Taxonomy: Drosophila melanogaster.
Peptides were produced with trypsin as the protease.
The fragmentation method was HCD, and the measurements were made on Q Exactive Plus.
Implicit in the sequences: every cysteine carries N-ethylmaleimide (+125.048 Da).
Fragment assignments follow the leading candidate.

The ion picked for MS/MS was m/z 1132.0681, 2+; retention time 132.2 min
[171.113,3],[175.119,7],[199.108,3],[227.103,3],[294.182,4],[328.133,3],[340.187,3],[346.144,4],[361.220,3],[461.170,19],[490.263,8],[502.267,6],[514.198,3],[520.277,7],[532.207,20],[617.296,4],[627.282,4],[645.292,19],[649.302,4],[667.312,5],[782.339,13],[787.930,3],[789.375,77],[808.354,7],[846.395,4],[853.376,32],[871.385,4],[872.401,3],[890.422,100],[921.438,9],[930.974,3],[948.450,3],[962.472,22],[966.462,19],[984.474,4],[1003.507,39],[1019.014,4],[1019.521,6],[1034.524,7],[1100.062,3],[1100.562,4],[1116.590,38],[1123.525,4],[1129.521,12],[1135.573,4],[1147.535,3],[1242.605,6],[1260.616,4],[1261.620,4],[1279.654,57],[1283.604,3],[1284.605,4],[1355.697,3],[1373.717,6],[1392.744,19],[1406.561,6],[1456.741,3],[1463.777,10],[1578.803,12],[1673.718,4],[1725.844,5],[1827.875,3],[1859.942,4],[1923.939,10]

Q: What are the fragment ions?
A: y1 at 175.119, y3 at 361.220, y4 at 490.263, y7 at 789.375, y8 at 890.422, y9 at 1003.507, y10 at 1116.590, y11 at 1279.654, y12 at 1392.744, y13 at 1463.777, y14 at 1578.803, y15 at 1725.844, y17 at 1923.939, y17(2+) at 962.472, y18(2+) at 1019.014, b2 at 227.103, b3 at 340.187, b8 at 871.385, b9 at 984.474, b10 at 1147.535, b11 at 1260.616, y17-64 at 1859.942, b5-18 at 520.277, b6-18 at 667.312, b7-18 at 782.339, b8-18 at 853.376, b9-18 at 966.462, b10-18 at 1129.521, b11-18 at 1242.605, b12-18 at 1355.697, b13-18 at 1456.741, a2 at 199.108, p-64(2+) at 1100.062, int. PTM[+15.9949]-18 at 328.133, int. PTM[+15.9949] at 346.144, int. PTM[+15.9949]D at 461.170, int. PTM[+15.9949]DA at 532.207, int. PTM[+15.9949]DAI at 645.292, y18(2+) 13C at 1019.521, p-64(2+) 13C at 1100.562, b11 13C at 1261.620

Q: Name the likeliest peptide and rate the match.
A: EPLPTM[+15.9949]DAIYLITPSDESVR (99%)